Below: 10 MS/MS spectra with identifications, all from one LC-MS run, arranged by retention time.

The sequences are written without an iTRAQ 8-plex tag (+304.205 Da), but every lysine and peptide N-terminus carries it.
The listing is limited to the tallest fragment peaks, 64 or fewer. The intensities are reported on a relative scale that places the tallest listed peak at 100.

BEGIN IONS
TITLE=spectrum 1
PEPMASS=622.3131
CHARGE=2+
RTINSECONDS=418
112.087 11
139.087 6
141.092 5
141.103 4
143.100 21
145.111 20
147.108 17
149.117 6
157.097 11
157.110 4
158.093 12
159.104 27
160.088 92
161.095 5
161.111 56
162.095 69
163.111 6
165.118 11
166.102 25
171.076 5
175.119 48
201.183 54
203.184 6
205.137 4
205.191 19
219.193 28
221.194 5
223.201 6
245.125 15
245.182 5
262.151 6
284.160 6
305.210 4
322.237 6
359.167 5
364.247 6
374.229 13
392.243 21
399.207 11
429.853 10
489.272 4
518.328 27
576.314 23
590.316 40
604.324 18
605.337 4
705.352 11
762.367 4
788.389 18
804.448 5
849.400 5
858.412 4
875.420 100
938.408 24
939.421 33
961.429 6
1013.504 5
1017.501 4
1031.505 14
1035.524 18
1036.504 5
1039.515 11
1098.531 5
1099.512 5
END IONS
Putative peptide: SM[+15.9949]ESINSR
Reliability: highly likely, 90%
PTMs: oxidation on M2
Chemical formula: C42[13C]7H86N15[15N]O19S
Monoisotopic mass: 1242.6181 Da
Precursor mass error: -5.2 ppm
Fragment assignments: 175.119 y1; 262.151 y2; 489.272 y4; 576.314 y5; 705.352 y6; 392.243 b1; 157.110 y1-H2O; 158.093 y1-NH3; 245.125 y2-NH3; 359.167 y3-NH3; 788.389 y7-CH4SO; 604.324 b3-CH4SO; 364.247 a1; 590.316 p-CH4SO++; 112.087 imm R-NH3; 305.210 cleaved tag

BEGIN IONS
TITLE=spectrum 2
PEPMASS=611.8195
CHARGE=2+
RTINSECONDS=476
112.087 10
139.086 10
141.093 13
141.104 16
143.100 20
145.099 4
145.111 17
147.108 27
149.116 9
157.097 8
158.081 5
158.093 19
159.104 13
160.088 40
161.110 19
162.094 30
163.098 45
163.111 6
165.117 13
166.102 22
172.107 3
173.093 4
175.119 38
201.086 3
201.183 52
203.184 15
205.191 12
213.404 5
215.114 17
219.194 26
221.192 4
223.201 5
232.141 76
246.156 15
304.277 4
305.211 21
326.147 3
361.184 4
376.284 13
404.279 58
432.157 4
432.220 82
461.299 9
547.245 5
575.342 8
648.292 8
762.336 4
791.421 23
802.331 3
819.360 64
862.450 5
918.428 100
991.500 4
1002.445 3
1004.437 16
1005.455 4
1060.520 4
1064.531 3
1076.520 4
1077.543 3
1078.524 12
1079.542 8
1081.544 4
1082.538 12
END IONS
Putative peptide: VGNTDAEGR
Reliability: almost certain, 99%
PTMs: only the fixed ones
Chemical formula: C42[13C]7H83N16[15N]O19
Monoisotopic mass: 1221.6256 Da
Precursor mass error: -1.0 ppm
Fragment assignments: 175.119 y1; 232.141 y2; 361.184 y3; 432.220 y4; 547.245 y5; 648.292 y6; 762.336 y7; 819.360 y8; 404.279 b1; 461.299 b2; 575.342 b3; 791.421 b5; 862.450 b6; 991.500 b7; 158.093 y1-NH3; 215.114 y2-NH3; 802.331 y8-NH3; 376.284 a1; 112.087 imm R-NH3; 305.211 cleaved tag

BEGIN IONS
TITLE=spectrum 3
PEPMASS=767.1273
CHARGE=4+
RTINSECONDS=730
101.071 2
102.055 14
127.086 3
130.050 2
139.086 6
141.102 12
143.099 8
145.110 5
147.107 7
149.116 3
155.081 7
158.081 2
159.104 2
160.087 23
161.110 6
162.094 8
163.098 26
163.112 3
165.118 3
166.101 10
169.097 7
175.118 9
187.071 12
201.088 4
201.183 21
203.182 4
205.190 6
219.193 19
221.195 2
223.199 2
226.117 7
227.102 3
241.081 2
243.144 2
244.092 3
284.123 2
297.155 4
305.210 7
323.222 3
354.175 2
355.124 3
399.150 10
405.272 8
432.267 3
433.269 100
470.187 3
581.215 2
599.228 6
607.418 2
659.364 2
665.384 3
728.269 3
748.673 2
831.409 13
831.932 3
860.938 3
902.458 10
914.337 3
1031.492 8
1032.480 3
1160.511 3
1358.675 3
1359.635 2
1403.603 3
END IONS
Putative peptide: QPEGDAEEGEGPAQTSANQEEKR
Reliability: highly likely, 90%
PTMs: only the fixed ones
Chemical formula: C111[13C]14H201N37[15N]2O50
Monoisotopic mass: 3064.4795 Da
Precursor mass error: +0.2 ppm
Fragment assignments: 175.118 y1; 607.418 y2; 831.932 y12++; 433.269 b1; 659.364 b3; 831.409 b5; 902.458 b6; 1031.492 b7; 1403.603 b11; 405.272 a1; 226.117 GPA internal; 244.092 GDA internal; 284.123 PEG internal; 297.155 PAQ internal; 354.175 GPAQ internal; 399.150 PEGD internal; 470.187 PEGDA internal; 599.228 PEGDAE internal; 101.071 imm Q; 102.055 imm E; 305.210 cleaved tag

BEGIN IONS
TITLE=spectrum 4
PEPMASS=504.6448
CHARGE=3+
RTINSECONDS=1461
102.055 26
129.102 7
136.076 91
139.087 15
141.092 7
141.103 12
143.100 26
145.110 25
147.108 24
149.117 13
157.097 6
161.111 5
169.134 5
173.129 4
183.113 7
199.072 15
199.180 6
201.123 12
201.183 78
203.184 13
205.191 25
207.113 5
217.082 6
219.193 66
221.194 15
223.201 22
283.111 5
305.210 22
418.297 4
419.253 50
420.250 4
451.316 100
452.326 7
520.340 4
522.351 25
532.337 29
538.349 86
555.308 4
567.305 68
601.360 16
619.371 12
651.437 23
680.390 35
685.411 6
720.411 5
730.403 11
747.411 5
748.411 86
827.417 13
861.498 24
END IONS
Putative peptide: NISEIISK
Reliability: almost certain, 98%
PTMs: only the fixed ones
Chemical formula: C53[13C]14H118N16[15N]2O20
Monoisotopic mass: 1510.9180 Da
Precursor mass error: -3.6 ppm
Fragment assignments: 451.316 y1; 538.349 y2; 651.437 y3; 419.253 b1; 532.337 b2; 619.371 b3; 748.411 b4; 861.498 b5; 520.340 y2-H2O; 601.360 b3-H2O; 730.403 b4-H2O; 102.055 imm E; 305.210 cleaved tag

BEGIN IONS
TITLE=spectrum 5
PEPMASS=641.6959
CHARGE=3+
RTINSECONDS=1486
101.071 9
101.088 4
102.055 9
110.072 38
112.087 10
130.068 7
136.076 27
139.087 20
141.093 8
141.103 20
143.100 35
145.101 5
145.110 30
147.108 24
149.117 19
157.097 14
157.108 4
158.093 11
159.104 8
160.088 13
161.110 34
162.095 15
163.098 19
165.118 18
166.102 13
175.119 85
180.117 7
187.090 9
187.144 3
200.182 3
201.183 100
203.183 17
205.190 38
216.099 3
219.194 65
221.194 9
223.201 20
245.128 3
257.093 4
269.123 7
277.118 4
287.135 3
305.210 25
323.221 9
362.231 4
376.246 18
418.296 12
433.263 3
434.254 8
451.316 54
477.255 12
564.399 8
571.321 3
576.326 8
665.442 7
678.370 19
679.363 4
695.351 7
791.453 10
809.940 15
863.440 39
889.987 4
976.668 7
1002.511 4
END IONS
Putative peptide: ASSQIIRPAPFFER
Reliability: highly likely, 90%
PTMs: only the fixed ones
Chemical formula: C81[13C]7H139N24[15N]O23
Monoisotopic mass: 1922.0681 Da
Precursor mass error: -1.2 ppm
Fragment assignments: 175.119 y1; 695.351 y5; 863.440 y7; 376.246 b1; 678.370 b4; 791.453 b5; 157.108 y1-H2O; 158.093 y1-NH3; 287.135 y2-NH3; 1002.511 y8-NH3; 101.071 imm Q; 102.055 imm E; 112.087 imm R-NH3; 305.210 cleaved tag

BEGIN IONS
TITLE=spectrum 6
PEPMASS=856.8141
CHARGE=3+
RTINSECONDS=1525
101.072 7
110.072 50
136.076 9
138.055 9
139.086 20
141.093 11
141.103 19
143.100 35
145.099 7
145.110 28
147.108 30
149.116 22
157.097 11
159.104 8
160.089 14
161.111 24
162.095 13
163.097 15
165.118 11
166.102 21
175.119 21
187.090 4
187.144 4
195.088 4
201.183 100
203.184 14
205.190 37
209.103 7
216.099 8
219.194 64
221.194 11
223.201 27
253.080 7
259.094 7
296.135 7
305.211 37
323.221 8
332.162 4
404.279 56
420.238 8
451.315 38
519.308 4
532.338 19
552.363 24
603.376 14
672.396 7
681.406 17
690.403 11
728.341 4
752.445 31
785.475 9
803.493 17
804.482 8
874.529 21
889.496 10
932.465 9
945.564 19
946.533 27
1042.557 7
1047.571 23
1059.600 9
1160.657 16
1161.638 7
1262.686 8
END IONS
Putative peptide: VQASLAANTFTITGHAETK
Reliability: almost certain, 99%
PTMs: only the fixed ones
Chemical formula: C99[13C]14H186N30[15N]2O35
Monoisotopic mass: 2567.4169 Da
Precursor mass error: +1.4 ppm
Fragment assignments: 451.315 y1; 552.363 y2; 681.406 y3; 752.445 y4; 889.496 y5; 946.533 y6; 1047.571 y7; 404.279 b1; 532.338 b2; 603.376 b3; 690.403 b4; 803.493 b5; 874.529 b6; 945.564 b7; 1059.600 b8; 1160.657 b9; 672.396 b4-H2O; 785.475 b5-H2O; 296.135 TGH internal; 101.072 imm Q; 110.072 imm H; 305.211 cleaved tag

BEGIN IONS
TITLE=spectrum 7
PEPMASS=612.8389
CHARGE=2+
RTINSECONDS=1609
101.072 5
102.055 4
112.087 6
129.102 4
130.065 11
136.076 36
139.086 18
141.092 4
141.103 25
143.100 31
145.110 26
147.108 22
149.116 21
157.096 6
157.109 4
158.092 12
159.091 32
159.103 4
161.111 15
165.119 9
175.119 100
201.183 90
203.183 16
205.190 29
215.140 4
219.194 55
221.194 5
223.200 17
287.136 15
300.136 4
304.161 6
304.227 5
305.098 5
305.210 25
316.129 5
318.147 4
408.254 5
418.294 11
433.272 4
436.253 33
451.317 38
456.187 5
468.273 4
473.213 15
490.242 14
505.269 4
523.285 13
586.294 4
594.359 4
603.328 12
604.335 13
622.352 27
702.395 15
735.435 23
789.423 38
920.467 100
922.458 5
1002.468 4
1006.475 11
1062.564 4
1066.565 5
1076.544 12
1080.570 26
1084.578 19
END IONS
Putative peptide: MSVIWER
Reliability: almost certain, 99%
PTMs: only the fixed ones
Chemical formula: C48[13C]7H89N14[15N]O14S
Monoisotopic mass: 1223.6639 Da
Precursor mass error: -0.6 ppm
Fragment assignments: 175.119 y1; 304.161 y2; 490.242 y3; 603.328 y4; 702.395 y5; 789.423 y6; 436.253 b1; 523.285 b2; 622.352 b3; 735.435 b4; 157.109 y1-H2O; 158.092 y1-NH3; 287.136 y2-NH3; 473.213 y3-NH3; 586.294 y4-NH3; 505.269 b2-H2O; 408.254 a1; 594.359 a3; 102.055 imm E; 112.087 imm R-NH3; 159.091 imm W; 305.210 cleaved tag

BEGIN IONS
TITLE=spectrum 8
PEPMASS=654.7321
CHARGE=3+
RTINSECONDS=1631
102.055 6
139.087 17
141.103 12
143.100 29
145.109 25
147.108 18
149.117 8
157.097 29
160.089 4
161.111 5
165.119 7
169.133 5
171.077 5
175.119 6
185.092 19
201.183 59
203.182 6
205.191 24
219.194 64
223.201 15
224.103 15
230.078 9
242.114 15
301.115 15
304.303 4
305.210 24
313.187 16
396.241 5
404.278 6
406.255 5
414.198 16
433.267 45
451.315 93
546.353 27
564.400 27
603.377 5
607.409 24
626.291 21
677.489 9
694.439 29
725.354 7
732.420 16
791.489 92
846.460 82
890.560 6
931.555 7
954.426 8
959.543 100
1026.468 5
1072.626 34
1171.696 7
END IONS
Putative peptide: QIGENLIVPSGVK
Reliability: almost certain, 99%
PTMs: only the fixed ones
Chemical formula: C74[13C]14H152N22[15N]2O25
Monoisotopic mass: 1961.1771 Da
Precursor mass error: -1.3 ppm
Fragment assignments: 451.315 y1; 607.409 y3; 694.439 y4; 791.489 y5; 890.560 y6; 433.267 b1; 546.353 b2; 603.377 b3; 732.420 b4; 846.460 b5; 959.543 b6; 1072.626 b7; 1171.696 b8; 931.555 a6; 157.097 GV internal; 185.092 PS internal; 224.103 PSG-H2O internal; 242.114 PSG internal; 301.115 GEN internal; 414.198 IGEN internal; 102.055 imm E; 305.210 cleaved tag

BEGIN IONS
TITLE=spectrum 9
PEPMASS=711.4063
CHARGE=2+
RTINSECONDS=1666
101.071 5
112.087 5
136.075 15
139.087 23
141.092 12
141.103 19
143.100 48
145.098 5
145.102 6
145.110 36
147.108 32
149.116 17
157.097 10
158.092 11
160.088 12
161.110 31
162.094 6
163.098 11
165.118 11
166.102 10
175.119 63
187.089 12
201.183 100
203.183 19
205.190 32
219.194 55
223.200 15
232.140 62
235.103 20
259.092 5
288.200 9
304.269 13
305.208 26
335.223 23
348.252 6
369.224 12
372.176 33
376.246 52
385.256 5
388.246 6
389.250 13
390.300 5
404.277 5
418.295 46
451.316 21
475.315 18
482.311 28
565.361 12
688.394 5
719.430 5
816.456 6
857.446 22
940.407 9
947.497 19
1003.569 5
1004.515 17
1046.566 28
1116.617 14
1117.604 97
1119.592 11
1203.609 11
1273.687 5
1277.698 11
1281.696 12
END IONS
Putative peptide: AVMQGLETLR
Reliability: almost certain, 99%
PTMs: only the fixed ones
Chemical formula: C54[13C]7H108N17[15N]O18S
Monoisotopic mass: 1420.8015 Da
Precursor mass error: -2.4 ppm
Fragment assignments: 175.119 y1; 288.200 y2; 389.250 y3; 688.394 y6; 816.456 y7; 947.497 y8; 1046.566 y9; 376.246 b1; 475.315 b2; 158.092 y1-NH3; 1116.617 b8-H2O; 348.252 a1; 101.071 imm Q; 112.087 imm R-NH3

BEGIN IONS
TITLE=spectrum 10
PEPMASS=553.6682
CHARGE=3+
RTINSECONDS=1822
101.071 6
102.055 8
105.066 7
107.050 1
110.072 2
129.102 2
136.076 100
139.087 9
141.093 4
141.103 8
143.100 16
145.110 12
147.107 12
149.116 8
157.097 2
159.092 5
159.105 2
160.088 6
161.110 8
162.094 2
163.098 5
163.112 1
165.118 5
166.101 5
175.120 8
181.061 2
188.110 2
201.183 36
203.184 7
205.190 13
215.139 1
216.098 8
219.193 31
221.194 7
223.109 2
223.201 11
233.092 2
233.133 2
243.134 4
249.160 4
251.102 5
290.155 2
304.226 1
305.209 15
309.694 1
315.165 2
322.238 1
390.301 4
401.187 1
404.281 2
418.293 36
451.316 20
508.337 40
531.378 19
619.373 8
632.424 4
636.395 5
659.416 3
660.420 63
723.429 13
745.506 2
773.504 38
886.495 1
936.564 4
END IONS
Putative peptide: LLELYSQGK
Reliability: almost certain, 99%
PTMs: only the fixed ones
Chemical formula: C62[13C]14H127N17[15N]2O21
Monoisotopic mass: 1657.9864 Da
Precursor mass error: -2.2 ppm
Fragment assignments: 451.316 y1; 508.337 y2; 636.395 y3; 723.429 y4; 886.495 y5; 418.293 b1; 531.378 b2; 660.420 b3; 773.504 b4; 936.564 b5; 619.373 y3-NH3; 390.301 a1; 632.424 a3; 745.506 a4; 215.139 LE-CO internal; 216.098 SQ internal; 223.109 YS-CO internal; 233.092 YS-H2O internal; 243.134 LE internal; 251.102 YS internal; 101.071 imm Q; 102.055 imm E; 136.076 imm Y; 305.209 cleaved tag

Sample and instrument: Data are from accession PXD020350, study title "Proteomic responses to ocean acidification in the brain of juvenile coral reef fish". The sample derives from Acanthochromis polyacanthus. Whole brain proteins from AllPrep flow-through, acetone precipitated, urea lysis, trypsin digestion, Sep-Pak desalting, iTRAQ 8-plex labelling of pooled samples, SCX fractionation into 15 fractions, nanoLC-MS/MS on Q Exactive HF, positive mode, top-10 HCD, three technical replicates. The sample: material: whole brain; time: juvenile, 5 weeks old; extract: protein, tryptic peptides, SCX fractionated; mixed channels: control and elevated CO2 (short-term, long-term, inter-generational) for sensitive and tolerant parental phenotypes. Proteins were cut into peptides with trypsin. Tandem mass spectra were obtained on Q Exactive HF.